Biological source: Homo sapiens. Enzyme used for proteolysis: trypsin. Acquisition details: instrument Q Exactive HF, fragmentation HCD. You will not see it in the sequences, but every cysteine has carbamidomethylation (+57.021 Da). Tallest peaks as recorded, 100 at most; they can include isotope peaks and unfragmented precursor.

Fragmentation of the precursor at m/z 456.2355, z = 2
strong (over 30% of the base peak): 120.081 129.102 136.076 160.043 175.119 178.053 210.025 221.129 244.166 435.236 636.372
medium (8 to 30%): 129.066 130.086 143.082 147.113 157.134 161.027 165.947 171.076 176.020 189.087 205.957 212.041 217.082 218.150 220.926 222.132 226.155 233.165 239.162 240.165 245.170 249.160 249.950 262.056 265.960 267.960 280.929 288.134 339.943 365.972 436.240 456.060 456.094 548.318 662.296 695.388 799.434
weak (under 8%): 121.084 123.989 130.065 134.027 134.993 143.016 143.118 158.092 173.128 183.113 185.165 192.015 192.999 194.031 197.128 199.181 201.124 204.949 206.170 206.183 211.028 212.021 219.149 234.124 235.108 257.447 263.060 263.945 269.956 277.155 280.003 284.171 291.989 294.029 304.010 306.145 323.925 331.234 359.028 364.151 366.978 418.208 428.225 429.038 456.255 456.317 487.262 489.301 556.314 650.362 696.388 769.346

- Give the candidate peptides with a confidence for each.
  TDFIPYR 95%

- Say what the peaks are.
  120.081 is F immonium; 121.084 is F immonium iso1; 136.076 is Y immonium; 158.092 is y1-NH3; 175.119 is y1; 189.087 is a2; 217.082 is b2; 364.151 is b3; 418.208 is y3-NH3; 435.236 is y3; 436.240 is y3 iso1; 548.318 is y4; 695.388 is y5; 696.388 is y5 iso1

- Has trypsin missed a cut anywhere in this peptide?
  There are none.